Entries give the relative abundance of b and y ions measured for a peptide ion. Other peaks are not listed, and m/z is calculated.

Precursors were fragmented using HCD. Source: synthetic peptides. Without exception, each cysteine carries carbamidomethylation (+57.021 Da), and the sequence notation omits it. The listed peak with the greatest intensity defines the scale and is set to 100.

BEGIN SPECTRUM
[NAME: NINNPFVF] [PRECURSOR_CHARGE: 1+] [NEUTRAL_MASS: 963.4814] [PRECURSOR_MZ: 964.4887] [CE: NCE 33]
| Mass | RA | Annotation |
| :--- | :--- | :--- |
| 228.134 | 77 | b(2)+ |
| 265.155 | 28 | y(2)+ |
| 342.177 | 43 | b(3)+ |
| 456.220 | 58 | b(4)+ |
| 509.276 | 100 | y(4)+ |
| 553.273 | 21 | b(5)+ |
| 623.319 | 13 | y(5)+ |
| 700.341 | 21 | b(6)+ |
| 737.362 | 13 | y(6)+ |
| 799.410 | 28 | b(7)+ |
END SPECTRUM

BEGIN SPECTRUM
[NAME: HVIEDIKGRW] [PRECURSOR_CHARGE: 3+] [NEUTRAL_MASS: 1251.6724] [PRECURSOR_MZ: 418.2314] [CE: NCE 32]
| Mass | RA | Annotation |
| :--- | :--- | :--- |
| 205.097 | 3 | y(1)+ |
| 237.135 | 61 | b(2)+ |
| 273.661 | 15 | y(4)++ |
| 330.203 | 25 | y(5)++ |
| 350.219 | 18 | b(3)+ |
| 361.198 | 2 | y(2)+ |
| 387.716 | 4 | y(6)++ |
| 418.220 | 100 | y(3)+ |
| 452.238 | 6 | y(7)++ |
| 479.261 | 11 | b(4)+ |
| 508.780 | 9 | y(8)++ |
| 546.315 | 93 | y(4)+ |
| 558.314 | 4 | y(9)++ |
| 594.288 | 44 | b(5)+ |
| 659.399 | 11 | y(5)+ |
| 707.372 | 1 | b(6)+ |
| 774.426 | 10 | y(6)+ |
| 903.468 | 14 | y(7)+ |
| 1016.552 | 1 | y(8)+ |
END SPECTRUM

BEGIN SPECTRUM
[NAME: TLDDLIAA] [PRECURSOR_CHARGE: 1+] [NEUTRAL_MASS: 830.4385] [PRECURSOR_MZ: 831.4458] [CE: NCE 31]
| Mass | RA | Annotation |
| :--- | :--- | :--- |
| 161.092 | 3 | y(2)+ |
| 215.139 | 40 | b(2)+ |
| 274.176 | 4 | y(3)+ |
| 330.166 | 32 | b(3)+ |
| 445.193 | 100 | b(4)+ |
| 558.277 | 65 | b(5)+ |
| 671.361 | 11 | b(6)+ |
END SPECTRUM

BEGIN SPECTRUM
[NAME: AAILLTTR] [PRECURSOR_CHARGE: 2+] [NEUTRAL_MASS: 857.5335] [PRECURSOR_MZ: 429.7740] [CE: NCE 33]
| Mass | RA | Annotation |
| :--- | :--- | :--- |
| 143.081 | 17 | b(2)+ |
| 175.119 | 24 | y(1)+ |
| 256.166 | 27 | b(3)+ |
| 276.167 | 8 | y(2)+ |
| 369.250 | 4 | b(4)+ |
| 377.214 | 28 | y(3)+ |
| 490.298 | 87 | y(4)+ |
| 603.382 | 100 | y(5)+ |
| 716.466 | 29 | y(6)+ |
| 787.504 | 4 | y(7)+ |
END SPECTRUM

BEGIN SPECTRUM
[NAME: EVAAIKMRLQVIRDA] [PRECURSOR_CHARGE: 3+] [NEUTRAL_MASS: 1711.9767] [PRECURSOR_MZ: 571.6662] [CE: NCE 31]
| Mass | RA | Annotation |
| :--- | :--- | :--- |
| 229.118 | 13 | b(2)+ |
| 300.155 | 7 | b(3)+ |
| 371.193 | 5 | b(4)+ |
| 474.267 | 2 | y(4)+ |
| 485.793 | 2 | y(8)++ |
| 551.313 | 16 | y(9)++ |
| 570.832 | 2 | b(10)++ |
| 573.336 | 2 | y(5)+ |
| 615.361 | 49 | y(10)++ |
| 671.903 | 42 | y(11)++ |
| 701.394 | 2 | y(6)+ |
| 707.422 | 42 | y(12)++ |
| 742.940 | 100 | y(13)++ |
| 792.474 | 3 | y(14)++ |
| 814.478 | 1 | y(7)+ |
END SPECTRUM

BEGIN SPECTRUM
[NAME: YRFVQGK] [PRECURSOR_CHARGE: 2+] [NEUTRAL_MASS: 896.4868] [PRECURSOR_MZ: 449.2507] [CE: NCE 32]
| Mass | RA | Annotation |
| :--- | :--- | :--- |
| 147.113 | 43 | y(1)+ |
| 204.134 | 87 | y(2)+ |
| 320.172 | 39 | b(2)+ |
| 467.240 | 37 | b(3)+ |
| 566.309 | 83 | b(4)+ |
| 578.330 | 20 | y(5)+ |
| 694.367 | 100 | b(5)+ |
| 751.389 | 57 | b(6)+ |
END SPECTRUM

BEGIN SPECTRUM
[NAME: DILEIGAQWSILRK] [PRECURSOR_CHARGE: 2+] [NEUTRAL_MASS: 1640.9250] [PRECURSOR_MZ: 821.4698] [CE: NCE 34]
| Mass | RA | Annotation |
| :--- | :--- | :--- |
| 147.113 | 6 | y(1)+ |
| 229.118 | 93 | b(2)+ |
| 303.214 | 13 | y(2)+ |
| 342.202 | 70 | b(3)+ |
| 416.298 | 11 | y(3)+ |
| 465.780 | 1 | y(7)++ |
| 471.245 | 67 | b(4)+ |
| 501.298 | 3 | y(8)++ |
| 529.382 | 7 | y(4)+ |
| 529.809 | 11 | y(9)++ |
| 584.329 | 5 | b(5)+ |
| 586.351 | 23 | y(10)++ |
| 616.414 | 20 | y(5)+ |
| 641.350 | 4 | b(6)+ |
| 650.872 | 12 | y(11)++ |
| 707.414 | 22 | y(12)++ |
| 712.388 | 3 | b(7)+ |
| 763.956 | 3 | y(13)++ |
| 802.493 | 27 | y(6)+ |
| 840.446 | 1 | b(8)+ |
| 930.552 | 29 | y(7)+ |
| 1001.589 | 18 | y(8)+ |
| 1026.526 | 2 | b(9)+ |
| 1058.611 | 100 | y(9)+ |
| 1171.695 | 39 | y(10)+ |
| 1300.737 | 21 | y(11)+ |
| 1413.821 | 4 | y(12)+ |
END SPECTRUM

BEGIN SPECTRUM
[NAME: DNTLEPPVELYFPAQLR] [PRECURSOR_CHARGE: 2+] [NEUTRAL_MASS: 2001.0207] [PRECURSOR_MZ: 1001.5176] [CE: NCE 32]
| Mass | RA | Annotation |
| :--- | :--- | :--- |
| 175.119 | 3 | y(1)+ |
| 230.077 | 9 | b(2)+ |
| 288.203 | 2 | y(2)+ |
| 331.125 | 20 | b(3)+ |
| 444.209 | 5 | b(4)+ |
| 573.251 | 4 | b(5)+ |
| 584.352 | 20 | y(5)+ |
| 666.869 | 4 | y(11)++ |
| 715.396 | 100 | y(12)++ |
| 731.420 | 12 | y(6)+ |
| 894.483 | 12 | y(7)+ |
| 1007.567 | 9 | y(8)+ |
| 1136.610 | 9 | y(9)+ |
| 1235.678 | 3 | y(10)+ |
| 1332.731 | 8 | y(11)+ |
| 1429.784 | 50 | y(12)+ |
| 1558.826 | 5 | y(13)+ |
END SPECTRUM

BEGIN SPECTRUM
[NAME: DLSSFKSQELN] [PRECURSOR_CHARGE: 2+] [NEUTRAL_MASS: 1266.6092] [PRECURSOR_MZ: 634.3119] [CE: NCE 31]
| Mass | RA | Annotation |
| :--- | :--- | :--- |
| 133.061 | 100 | y(1)+ |
| 229.118 | 59 | b(2)+ |
| 246.145 | 24 | y(2)+ |
| 316.150 | 15 | b(3)+ |
| 375.187 | 3 | y(3)+ |
| 403.182 | 3 | b(4)+ |
| 433.224 | 1 | y(7)++ |
| 447.222 | 3 | b(8)++ |
| 503.246 | 3 | y(4)+ |
| 511.743 | 6 | b(9)++ |
| 590.278 | 3 | y(5)+ |
| 678.346 | 4 | b(6)+ |
| 718.373 | 11 | y(6)+ |
| 765.378 | 4 | b(7)+ |
| 865.441 | 11 | y(7)+ |
| 893.436 | 7 | b(8)+ |
| 952.473 | 15 | y(8)+ |
| 1022.479 | 56 | b(9)+ |
| 1039.505 | 34 | y(9)+ |
| 1135.563 | 11 | b(10)+ |
END SPECTRUM

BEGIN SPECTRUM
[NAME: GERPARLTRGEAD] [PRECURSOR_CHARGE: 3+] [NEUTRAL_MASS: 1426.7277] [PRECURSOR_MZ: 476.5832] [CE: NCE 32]
| Mass | RA | Annotation |
| :--- | :--- | :--- |
| 134.045 | 36 | y(1)+ |
| 187.071 | 18 | b(2)+ |
| 205.082 | 18 | y(2)+ |
| 334.185 | 24 | b(6)++ |
| 343.172 | 15 | b(3)+ |
| 441.251 | 6 | b(8)++ |
| 459.244 | 3 | y(8)++ |
| 543.289 | 100 | y(10)++ |
| 547.247 | 3 | y(5)+ |
| 648.295 | 9 | y(6)+ |
| 761.379 | 15 | y(7)+ |
END SPECTRUM

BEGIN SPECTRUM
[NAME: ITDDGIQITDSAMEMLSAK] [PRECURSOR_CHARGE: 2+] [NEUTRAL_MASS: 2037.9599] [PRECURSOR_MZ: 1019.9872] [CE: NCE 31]
| Mass | RA | Annotation |
| :--- | :--- | :--- |
| 147.113 | 8 | y(1)+ |
| 215.139 | 15 | b(2)+ |
| 218.150 | 5 | y(2)+ |
| 305.182 | 23 | y(3)+ |
| 330.166 | 6 | b(3)+ |
| 418.266 | 14 | y(4)+ |
| 445.193 | 10 | b(4)+ |
| 502.214 | 44 | b(5)+ |
| 549.307 | 18 | y(5)+ |
| 615.298 | 23 | b(6)+ |
| 678.349 | 12 | y(6)+ |
| 743.357 | 25 | b(7)+ |
| 809.390 | 15 | y(7)+ |
| 856.441 | 9 | b(8)+ |
| 880.427 | 13 | y(8)+ |
| 967.459 | 24 | y(9)+ |
| 1082.486 | 28 | y(10)+ |
| 1183.533 | 100 | y(11)+ |
| 1296.617 | 51 | y(12)+ |
| 1424.676 | 45 | y(13)+ |
| 1594.781 | 6 | y(15)+ |
END SPECTRUM

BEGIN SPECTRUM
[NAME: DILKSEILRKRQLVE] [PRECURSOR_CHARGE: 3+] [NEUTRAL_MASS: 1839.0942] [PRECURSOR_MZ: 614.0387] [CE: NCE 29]
| Mass | RA | Annotation |
| :--- | :--- | :--- |
| 148.060 | 14 | y(1)+ |
| 229.118 | 51 | b(2)+ |
| 247.129 | 2 | y(2)+ |
| 342.202 | 7 | b(3)+ |
| 534.824 | 1 | b(9)++ |
| 577.872 | 12 | y(9)++ |
| 642.393 | 7 | y(10)++ |
| 676.922 | 4 | b(11)++ |
| 685.909 | 92 | y(11)++ |
| 740.952 | 2 | b(12)++ |
| 749.957 | 90 | y(12)++ |
| 772.468 | 1 | y(6)+ |
| 797.494 | 2 | b(13)++ |
| 806.499 | 100 | y(13)++ |
| 847.028 | 2 | b(14)++ |
END SPECTRUM